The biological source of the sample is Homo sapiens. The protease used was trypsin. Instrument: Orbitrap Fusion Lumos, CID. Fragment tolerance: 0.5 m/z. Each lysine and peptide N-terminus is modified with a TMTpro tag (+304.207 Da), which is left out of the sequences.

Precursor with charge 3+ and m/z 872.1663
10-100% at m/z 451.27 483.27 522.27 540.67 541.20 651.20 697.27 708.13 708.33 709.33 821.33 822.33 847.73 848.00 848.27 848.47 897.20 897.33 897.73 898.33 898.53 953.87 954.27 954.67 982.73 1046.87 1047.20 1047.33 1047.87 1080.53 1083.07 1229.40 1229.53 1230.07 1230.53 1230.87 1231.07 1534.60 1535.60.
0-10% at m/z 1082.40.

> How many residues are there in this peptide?
16 amino acid residues.

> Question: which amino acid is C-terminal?
Lysine, written K.

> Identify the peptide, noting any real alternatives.
#1 LKDDPSQSTNVLGEAK, probability 0.99

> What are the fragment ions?
b4++	540.67
b12++	954.27
y4	708.13
b11++	897.73
y5	821.33
y12	1534.60
y12 isotope	1535.60
b4	1080.53
b10++	847.73
y2	522.27
b15++	1083.07
b3++	483.27
b14++	1046.87
y5 isotope	822.33
y3	651.20
b7++	697.27
y1	451.27
b13++	982.73

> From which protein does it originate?
Immunoglobulin G-binding protein A (spa, P38507, Staphylococcus aureus), residues 129 to 144.

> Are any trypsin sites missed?
missed=1; after K2.

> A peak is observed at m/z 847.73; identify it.
Assignment for m/z 847.73: b10++, i.e. the first 10 residues (LKDDPSQSTN), charge 2+.

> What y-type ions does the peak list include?
y1, y2, y3, y4, y5 and y12.